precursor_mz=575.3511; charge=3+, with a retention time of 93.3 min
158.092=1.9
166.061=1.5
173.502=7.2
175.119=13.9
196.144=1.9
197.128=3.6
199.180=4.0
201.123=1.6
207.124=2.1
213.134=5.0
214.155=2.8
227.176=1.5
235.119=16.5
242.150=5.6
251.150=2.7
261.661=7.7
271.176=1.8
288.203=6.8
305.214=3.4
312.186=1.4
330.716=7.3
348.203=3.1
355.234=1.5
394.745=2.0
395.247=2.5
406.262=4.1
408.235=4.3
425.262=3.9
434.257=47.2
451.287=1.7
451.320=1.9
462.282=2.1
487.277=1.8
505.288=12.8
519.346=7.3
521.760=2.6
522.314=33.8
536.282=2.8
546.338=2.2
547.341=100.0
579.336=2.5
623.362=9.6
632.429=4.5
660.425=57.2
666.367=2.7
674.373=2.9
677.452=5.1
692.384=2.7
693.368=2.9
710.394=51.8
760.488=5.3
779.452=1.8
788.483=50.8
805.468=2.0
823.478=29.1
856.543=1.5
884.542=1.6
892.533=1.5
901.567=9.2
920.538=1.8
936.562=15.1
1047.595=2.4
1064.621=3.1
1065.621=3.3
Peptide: [+304.2071]-ELLQLLSTPHLR
How sure: confident
Close rivals: n/a
Modifications: a TMTpro tag on the N-terminus; Chemical formula: C72[13C]7H135N19[15N]2O21; Precursor error: -0.1 ppm; Intensity explained: 90%; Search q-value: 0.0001; Protein: MAGUK p55 subfamily member 3 (Mpp3, O88954); Organism: Rattus norvegicus; Observed mass: 1723.031 Da; Residues the ladder does not order: none
Labelled peaks: 547.341 b2, 660.425 b3, 710.394 y6, 788.483 b4, 434.257 b1, 522.314 y4, 823.478 y7, 235.119 int PH, 936.562 y8, 175.119 y1, 505.288 y4-NH3, 623.362 y5, 901.567 b5, 261.661 y4++, 519.346 a2, 288.203 y2, 242.150 int LQ, 760.488 a4, 213.134 y3++, 632.429 a3, 408.235 y3-NH3, 406.262 a1, 199.180 int LL-CO, 425.262 y3, 305.214 cleaved tag, 1065.621 y9 M+1, 348.203 int PHL, 1064.621 y9, 693.368 y6-NH3, 214.155 int LQ-CO, 692.384 y6-H2O, 251.150 int HL, 1047.595 y9-NH3, 207.124 int PH-CO, 805.468 y7-H2O, 158.092 y1-NH3, 271.176 y2-NH3, 201.123 int LS, 884.542 b5-NH3, 227.176 int LL, 355.234 int LLQ, 312.186 y5++

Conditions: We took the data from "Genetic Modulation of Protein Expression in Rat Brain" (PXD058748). The sample material stems from Rattus norvegicus. Protease used: trypsin. Instrument: Orbitrap Fusion, HCD.